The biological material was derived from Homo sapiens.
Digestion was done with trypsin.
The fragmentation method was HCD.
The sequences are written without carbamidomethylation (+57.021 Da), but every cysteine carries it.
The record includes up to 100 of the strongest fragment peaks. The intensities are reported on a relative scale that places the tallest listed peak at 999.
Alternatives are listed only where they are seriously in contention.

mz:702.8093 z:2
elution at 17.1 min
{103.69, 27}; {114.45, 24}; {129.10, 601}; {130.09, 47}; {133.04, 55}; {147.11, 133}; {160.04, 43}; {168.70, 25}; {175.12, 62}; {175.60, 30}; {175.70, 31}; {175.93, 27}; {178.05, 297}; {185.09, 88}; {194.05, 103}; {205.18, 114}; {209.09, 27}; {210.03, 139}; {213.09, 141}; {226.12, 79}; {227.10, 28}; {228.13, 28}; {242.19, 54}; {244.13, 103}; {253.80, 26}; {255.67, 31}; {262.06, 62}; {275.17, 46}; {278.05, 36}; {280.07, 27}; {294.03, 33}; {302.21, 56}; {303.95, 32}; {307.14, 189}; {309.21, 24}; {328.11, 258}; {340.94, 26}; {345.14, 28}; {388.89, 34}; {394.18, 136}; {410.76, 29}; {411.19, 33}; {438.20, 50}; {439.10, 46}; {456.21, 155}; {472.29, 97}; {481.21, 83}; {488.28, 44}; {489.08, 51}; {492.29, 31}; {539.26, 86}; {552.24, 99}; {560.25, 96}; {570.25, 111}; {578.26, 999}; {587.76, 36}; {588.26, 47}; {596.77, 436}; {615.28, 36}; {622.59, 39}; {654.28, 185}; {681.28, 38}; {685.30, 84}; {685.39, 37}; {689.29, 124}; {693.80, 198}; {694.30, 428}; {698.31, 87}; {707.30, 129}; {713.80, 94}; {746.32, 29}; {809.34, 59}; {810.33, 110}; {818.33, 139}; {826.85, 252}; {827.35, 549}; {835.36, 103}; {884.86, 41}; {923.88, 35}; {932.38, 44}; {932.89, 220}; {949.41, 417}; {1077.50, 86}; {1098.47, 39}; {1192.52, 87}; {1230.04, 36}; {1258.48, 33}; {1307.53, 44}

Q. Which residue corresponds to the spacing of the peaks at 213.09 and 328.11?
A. The gap equals 115.02 and corresponds to aspartate (D), which has a residue mass of 115.03.

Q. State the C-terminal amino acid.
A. K = lysine.

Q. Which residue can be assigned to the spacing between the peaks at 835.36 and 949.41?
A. The difference is 114.05, which corresponds to asparagine (N), residue mass 114.04.

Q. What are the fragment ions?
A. y1 = 147.11; y2 = 307.14; y3 = 394.18; y4 = 481.21; y5 = 578.26; y6 = 707.30; y7 = 835.36; y8 = 949.41; y9 = 1077.50; y9(2+) = 539.26; y10 = 1192.52; y10(2+) = 596.77; y11(2+) = 654.28; b2 = 213.09; b3 = 328.11; b4 = 456.21; b5 = 570.25; b6 = 698.31; b7 = 827.35; b10 = 1098.47; y1-H2O = 129.10; y1-NH3 = 130.09; y5-H2O = 560.25; y6-H2O = 689.29; y7-NH3 = 818.33; y8-NH3 = 932.38; y10-H2O(2+) = 587.76; y10-NH3(2+) = 588.26; b4-H2O = 438.20; b5-H2O = 552.24; b6-NH3 = 681.28; b7-H2O = 809.34; b7-NH3 = 810.33; a2 = 185.09; parent-H2O(2+) = 693.80; parent-NH3(2+) = 694.30; internal EP-H2O = 209.09; internal EP = 227.10; internal DK = 244.13; imm(C(cam)) = 133.04

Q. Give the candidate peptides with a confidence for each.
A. PDDKNQEPSSCK
Est. probability: 99%

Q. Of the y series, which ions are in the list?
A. y1, y2, y3, y4, y5, y6, y7, y8, y9, y10 and y11.

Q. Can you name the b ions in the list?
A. b2, b3, b4, b5, b6, b7 and b10.